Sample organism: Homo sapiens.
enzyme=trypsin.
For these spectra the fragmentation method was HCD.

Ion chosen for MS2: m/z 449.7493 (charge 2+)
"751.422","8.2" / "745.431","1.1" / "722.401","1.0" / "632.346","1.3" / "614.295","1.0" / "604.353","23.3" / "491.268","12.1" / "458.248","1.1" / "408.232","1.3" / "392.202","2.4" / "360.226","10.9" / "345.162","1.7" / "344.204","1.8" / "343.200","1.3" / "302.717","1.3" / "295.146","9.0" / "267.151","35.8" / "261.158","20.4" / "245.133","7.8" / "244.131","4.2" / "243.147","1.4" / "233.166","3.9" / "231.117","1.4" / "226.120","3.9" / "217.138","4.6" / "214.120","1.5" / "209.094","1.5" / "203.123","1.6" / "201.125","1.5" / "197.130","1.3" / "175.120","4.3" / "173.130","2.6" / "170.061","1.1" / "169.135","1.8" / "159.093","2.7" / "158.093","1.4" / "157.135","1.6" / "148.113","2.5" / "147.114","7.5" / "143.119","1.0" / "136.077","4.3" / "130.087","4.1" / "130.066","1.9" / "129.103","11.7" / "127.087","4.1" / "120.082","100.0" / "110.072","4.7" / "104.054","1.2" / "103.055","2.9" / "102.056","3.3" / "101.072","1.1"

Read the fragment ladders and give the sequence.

Precursor neutral mass is 897.484 Da (m/z 449.7493, charge state 2+).

y series (read from the C-terminus; start 19.018, water plus a proton):
y1 147.114: +128.096 = K
y2 261.158: +114.044 = N
y3 360.226: +99.068 = V
y4 491.268: +131.042 = M
y5 604.353: +113.085 = L/I
y6 751.422: +147.069 = F
MH+ exceeds the last y ion by 147.07, corresponding to F

b fragments, read from the N-terminus, starting with one proton (1.007):
b2 295.146: +294.139 = maybe F + F
b3 408.232: +113.086 = L/I

The peptide assignment is FFLMVNK, for which the calculated mass is 897.478 Da. The masses do not tell L from I, so that choice is not read from the ladders.

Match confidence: 0.99
Peak assignments: 104.054: imm M; 120.082: imm F; 129.103: y1-H2O+; 130.087: y1-NH3+; 147.114: y1+; 203.123: internal MV-CO; 214.120: internal VN; 217.138: internal LM-CO; 231.117: internal MV; 243.147: y2-H2O+; 244.131: y2-NH3+; 245.133: internal LM; 261.158: y2+; 267.151: a2+; 295.146: b2+; 343.200: y3-NH3+; 344.204: internal LMV; 345.162: internal MVN; 360.226: y3+; 392.202: internal FLM; 408.232: b3+; 458.248: internal LMVN; 491.268: y4+; 604.353: y5+; 751.422: y6+